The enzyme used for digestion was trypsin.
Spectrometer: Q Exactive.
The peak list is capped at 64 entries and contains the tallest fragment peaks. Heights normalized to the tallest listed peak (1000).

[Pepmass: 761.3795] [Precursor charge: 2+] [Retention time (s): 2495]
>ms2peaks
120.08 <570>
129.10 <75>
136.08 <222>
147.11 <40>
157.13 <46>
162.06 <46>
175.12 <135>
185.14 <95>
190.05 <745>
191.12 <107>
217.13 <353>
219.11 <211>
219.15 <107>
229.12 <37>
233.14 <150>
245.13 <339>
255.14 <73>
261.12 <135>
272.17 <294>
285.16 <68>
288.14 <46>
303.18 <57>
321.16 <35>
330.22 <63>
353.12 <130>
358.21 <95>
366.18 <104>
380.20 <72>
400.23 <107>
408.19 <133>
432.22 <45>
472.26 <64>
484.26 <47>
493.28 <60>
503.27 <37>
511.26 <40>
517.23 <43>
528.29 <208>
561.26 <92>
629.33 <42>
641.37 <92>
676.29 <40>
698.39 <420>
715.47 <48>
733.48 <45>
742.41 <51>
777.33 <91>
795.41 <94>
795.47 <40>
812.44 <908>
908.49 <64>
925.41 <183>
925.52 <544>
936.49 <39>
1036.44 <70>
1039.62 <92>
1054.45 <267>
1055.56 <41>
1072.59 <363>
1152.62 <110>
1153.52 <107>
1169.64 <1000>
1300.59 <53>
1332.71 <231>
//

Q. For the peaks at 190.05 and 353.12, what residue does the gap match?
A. Observed difference: 163.07. Matching residue: tyrosine (Y). Residue mass: 163.06.

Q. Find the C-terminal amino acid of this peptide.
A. Arginine, written R.

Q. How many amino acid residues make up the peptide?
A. It has 12 residues.

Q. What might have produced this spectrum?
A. (+42.01)-M(+15.99)YPFINGIQQPR
Match confidence: very high, 99%

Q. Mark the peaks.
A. y1 at 175.12 | y2 at 272.17 | y3 at 400.23 | y4 at 528.29 | y5 at 641.37 | y6 at 698.39 | y7 at 812.44 | y8 at 925.52 | y9 at 1072.59 | y10 at 1169.64 | y11 at 1332.71 | b1 at 190.05 | b2 at 353.12 | y2-NH3 at 255.14 | y4-NH3 at 511.26 | y7-NH3 at 795.41 | y8-NH3 at 908.49 | y9-NH3 at 1055.56 | y10-NH3 at 1152.62 | a1 at 162.06 | internal PF-CO at 217.13 | internal PF at 245.13 | internal YP at 261.12 | internal ING at 285.16 | internal PFI at 358.21 | internal YPF at 408.19 | internal FING at 432.22 | internal PFIN at 472.26 | F immonium at 120.08 | Y immonium at 136.08

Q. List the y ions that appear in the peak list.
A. y1, y2, y3, y4, y5, y6, y7, y8, y9, y10 and y11.